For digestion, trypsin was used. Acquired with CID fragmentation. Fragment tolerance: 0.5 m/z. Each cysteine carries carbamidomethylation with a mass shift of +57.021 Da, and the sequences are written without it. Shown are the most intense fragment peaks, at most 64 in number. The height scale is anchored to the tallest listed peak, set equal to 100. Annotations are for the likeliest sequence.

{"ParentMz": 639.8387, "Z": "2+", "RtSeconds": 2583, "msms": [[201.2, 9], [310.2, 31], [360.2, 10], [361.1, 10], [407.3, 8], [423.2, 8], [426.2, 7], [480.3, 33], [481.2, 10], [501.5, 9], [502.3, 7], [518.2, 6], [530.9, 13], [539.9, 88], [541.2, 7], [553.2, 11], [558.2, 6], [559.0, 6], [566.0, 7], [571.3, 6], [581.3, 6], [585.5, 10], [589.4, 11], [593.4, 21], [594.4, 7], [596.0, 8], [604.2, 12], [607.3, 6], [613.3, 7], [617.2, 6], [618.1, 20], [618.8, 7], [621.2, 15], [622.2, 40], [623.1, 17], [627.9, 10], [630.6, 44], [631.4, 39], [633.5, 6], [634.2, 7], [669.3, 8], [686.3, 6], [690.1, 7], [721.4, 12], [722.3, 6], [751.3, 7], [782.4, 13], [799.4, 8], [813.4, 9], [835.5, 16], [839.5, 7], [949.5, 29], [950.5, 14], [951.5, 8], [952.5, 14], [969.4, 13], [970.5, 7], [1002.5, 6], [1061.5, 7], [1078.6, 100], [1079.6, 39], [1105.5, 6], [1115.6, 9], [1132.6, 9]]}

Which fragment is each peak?
- y2 +YK, 310.2
- y3 +L, 423.2
- y4 +G, 480.3
- y5 +L, 593.4
- y6 +Q, 721.4
- y7 +N, 835.5
- y8 +N, 949.5
- y9 +E, 1078.6
- y9(2+), 539.9
- y10(2+) +V, 589.4
- b2 +TV, 201.2
- b5 +ENN, 558.2
- b6 +Q, 686.3
- b7 +L, 799.4
- b9 +GL, 969.4
- b10 +Y, 1132.6
- y9-17, 1061.5
- y9-18(2+), 530.9
- b4-18, 426.2
- b6-17, 669.3
- b7-17, 782.4
- b8-17, 839.5
- b9-17, 952.5
- b10-17, 1115.6
- precursor-18(2+), 630.6
- y4 13C, 481.2
- y5 13C, 594.4
- y6 13C, 722.3
- y8 13C, 950.5
- b9 13C, 970.5
- y9 13C, 1079.6

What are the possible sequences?
TVENNQLGLYK (firm, 99%)

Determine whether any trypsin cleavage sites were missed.
Zero missed sites.

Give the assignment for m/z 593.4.
You are looking at y5 at m/z 593.4, which corresponds to the last 5 residues (LGLYK), charge 1+.